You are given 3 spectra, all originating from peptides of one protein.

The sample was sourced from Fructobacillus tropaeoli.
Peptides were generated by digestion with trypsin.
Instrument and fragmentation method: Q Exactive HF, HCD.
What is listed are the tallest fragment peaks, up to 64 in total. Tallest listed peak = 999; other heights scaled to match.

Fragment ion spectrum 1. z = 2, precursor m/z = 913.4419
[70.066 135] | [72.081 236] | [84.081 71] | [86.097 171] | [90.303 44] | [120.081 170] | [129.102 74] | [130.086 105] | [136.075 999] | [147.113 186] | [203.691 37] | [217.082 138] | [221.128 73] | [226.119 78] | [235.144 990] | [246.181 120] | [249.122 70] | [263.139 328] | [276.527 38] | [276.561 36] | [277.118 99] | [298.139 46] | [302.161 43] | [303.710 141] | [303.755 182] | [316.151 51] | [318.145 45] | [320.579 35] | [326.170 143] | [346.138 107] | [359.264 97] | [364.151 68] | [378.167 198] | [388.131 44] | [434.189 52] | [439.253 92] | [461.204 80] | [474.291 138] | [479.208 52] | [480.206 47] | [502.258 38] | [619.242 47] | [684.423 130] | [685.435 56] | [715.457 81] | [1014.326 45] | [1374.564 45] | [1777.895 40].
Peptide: YVDTFEEEEPIDLVK
Certainty: near certain
Ions assigned: 147.11: y(1), 246.18: y(2), 359.26: y(3), 474.29: y(4), 684.42: y(6), 263.14: b(2), 378.17: b(3), 479.21: b(4), 129.10: y(1)-H2O, 130.09: y(1)-NH3, 461.20: b(4)-H2O, 235.14: a(2), 217.08: internal DT, 221.13: internal TF-CO, 249.12: internal TF, 277.12: internal FE, 298.14: internal VDT-H2O, 316.15: internal VDT, 326.17: internal PID, 346.14: internal DTF-H2O, 364.15: internal DTF, 439.25: internal PIDL, 70.07: immonium P, 72.08: immonium V, 84.08: immonium K-NH3, 86.10: immonium L/I, 120.08: immonium F, 136.08: immonium Y

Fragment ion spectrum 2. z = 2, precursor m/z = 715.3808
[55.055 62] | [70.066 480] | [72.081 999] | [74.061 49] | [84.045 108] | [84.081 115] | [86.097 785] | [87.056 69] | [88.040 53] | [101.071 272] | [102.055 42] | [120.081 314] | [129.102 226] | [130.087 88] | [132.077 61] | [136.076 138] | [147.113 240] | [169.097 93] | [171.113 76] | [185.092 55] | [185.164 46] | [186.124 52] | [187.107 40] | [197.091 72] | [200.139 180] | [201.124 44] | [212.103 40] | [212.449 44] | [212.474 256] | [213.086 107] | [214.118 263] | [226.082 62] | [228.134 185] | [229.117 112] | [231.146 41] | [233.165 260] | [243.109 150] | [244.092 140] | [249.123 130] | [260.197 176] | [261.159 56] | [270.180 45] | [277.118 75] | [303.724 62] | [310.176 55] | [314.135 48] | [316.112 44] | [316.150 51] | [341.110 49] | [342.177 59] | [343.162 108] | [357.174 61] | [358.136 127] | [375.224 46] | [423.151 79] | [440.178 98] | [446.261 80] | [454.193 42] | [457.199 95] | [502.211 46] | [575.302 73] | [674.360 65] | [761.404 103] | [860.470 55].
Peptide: VNQDIVSVEADIK
Certainty: near certain
Ions assigned: 147.11: y(1), 260.20: y(2), 375.22: y(3), 446.26: y(4), 575.30: y(5), 761.40: y(7), 860.47: y(8), 214.12: b(2), 342.18: b(3), 457.20: b(4), 129.10: y(1)-H2O, 130.09: y(1)-NH3, 197.09: b(2)-NH3, 440.18: b(4)-NH3, 186.12: a(2), 169.10: internal VS-H2O, 187.11: internal VS, 201.12: internal DI-CO, 229.12: internal DI, 243.11: internal NQ, 244.09: internal QD, 316.11: internal EAD, 316.15: internal SVE, 357.17: internal QDI, 358.14: internal NQD, 72.08: immonium V, 84.05: immonium E-H2O, 84.08: immonium K-NH3, 86.10: immonium L/I, 87.06: immonium N, 88.04: immonium D, 101.07: immonium Q, 102.06: immonium E

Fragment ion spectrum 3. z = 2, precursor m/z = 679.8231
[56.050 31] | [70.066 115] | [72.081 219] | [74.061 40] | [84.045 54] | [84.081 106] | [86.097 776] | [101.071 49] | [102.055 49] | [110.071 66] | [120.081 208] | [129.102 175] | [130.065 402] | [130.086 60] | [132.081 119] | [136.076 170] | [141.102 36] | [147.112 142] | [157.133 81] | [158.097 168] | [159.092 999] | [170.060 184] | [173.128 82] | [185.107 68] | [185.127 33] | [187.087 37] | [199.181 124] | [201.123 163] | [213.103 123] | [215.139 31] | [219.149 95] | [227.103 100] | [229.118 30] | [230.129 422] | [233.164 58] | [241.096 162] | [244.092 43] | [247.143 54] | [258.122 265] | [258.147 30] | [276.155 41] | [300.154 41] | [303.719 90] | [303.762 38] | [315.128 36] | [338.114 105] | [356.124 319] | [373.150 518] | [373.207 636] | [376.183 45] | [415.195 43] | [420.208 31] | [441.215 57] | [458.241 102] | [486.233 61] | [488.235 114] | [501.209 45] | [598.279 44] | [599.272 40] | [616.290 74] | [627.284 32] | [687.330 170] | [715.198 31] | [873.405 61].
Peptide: WADIWAQDPEK
Certainty: near certain
Ions assigned: 147.11: y(1), 276.16: y(2), 373.21: y(3), 488.24: y(4), 616.29: y(5), 687.33: y(6), 873.41: y(7), 258.12: b(2), 373.15: b(3), 486.23: b(4), 129.10: y(1)-H2O, 130.09: y(1)-NH3, 258.15: y(2)-H2O, 598.28: y(5)-H2O, 599.27: y(5)-NH3, 230.13: a(2), 458.24: a(4), 201.12: internal DI-CO, 227.10: internal PE, 229.12: internal DI, 244.09: internal QD, 300.15: internal ADI, 315.13: internal AQD, 415.20: internal DIW, 501.21: internal WAQD, 70.07: immonium P, 84.05: immonium E-H2O, 84.08: immonium K-NH3, 86.10: immonium L/I, 101.07: immonium Q, 102.06: immonium E, 159.09: immonium W

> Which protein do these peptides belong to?
site-specific DNA-methyltransferase (adenine-specific) (R53137_KAKDMLNK_01137, A0ABN9YXN4).

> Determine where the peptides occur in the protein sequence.
WADIWAQDPEK (57-67), YVDTFEEEEPIDLVK (468-482), VNQDIVSVEADIK (483-495).

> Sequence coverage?
Sequence coverage: 39/531 residues, 7%.